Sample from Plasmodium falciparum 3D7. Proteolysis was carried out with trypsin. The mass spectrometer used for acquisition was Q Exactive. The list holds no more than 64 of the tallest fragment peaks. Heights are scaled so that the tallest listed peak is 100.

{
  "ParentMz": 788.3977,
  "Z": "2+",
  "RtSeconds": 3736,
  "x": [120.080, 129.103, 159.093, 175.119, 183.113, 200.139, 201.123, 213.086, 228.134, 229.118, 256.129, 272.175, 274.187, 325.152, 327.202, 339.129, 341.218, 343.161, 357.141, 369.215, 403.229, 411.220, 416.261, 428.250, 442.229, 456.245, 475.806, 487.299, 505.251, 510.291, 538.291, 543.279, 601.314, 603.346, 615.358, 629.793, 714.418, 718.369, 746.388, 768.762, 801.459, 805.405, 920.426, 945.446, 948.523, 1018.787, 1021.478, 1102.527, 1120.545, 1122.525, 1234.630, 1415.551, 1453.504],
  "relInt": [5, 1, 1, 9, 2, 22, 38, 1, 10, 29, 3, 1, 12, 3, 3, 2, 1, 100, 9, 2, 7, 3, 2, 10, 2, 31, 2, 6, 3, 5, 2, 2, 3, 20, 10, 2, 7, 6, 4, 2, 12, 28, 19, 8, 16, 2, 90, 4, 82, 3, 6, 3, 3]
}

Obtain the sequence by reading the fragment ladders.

The neutral mass calculated from the precursor m/z 788.3977 and charge 2+ is 1574.781 Da.

y series, read from the C-terminus, starting from water plus a proton (19.018):
y1 175.119: +156.101 = R
y2 274.187: +99.068 = V
y3 403.229: +129.042 = E
y5 603.346: +200.117 = a gap consistent with L/I + S, or T + V
y6 718.369: +115.023 = D
y7 805.405: +87.036 = S
y8 920.426: +115.021 = D
y9 1021.478: +101.052 = T
y10 1120.545: +99.067 = V
The whole peptide (MH+) lies 455.24 above the last y ion, matching unidentified residues

b series, read from the N-terminus, starting from a proton (1.007):
b2 229.118: +228.111 = a gap consistent with D + L/I, or E + V, or M + P
b3 343.161: +114.043 = N
b4 456.245: +113.084 = L/I

Reading, N- to C-terminus: {228.111}NLVTDSD{200.117}EVR (unresolved stretches are given as masses). Each L may be isoleucine.

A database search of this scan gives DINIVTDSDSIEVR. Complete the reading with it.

228.111: DI, 228.111 by calculation
200.117: SI, 200.116 by calculation
The peptide's calculated mass is 1574.779 Da.

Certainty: very high, 99%
Matched peaks:
- y_1, 175.119
- y_2, 274.187
- y_3, 403.229
- y_5, 603.346
- y_6, 718.369
- y_7, 805.405
- y_8, 920.426
- y_9, 1021.478
- y_10, 1120.545
- b_2, 229.118
- b_3, 343.161
- b_4, 456.245
- y_10-H2O, 1102.527
- b_3-H2O, 325.152
- b_5-NH3, 538.291
- a_2, 201.123
- a_4, 428.250
- internal-IN-CO, 200.139
- internal-IN, 228.134
- internal-NIV, 327.202
- internal-INI, 341.218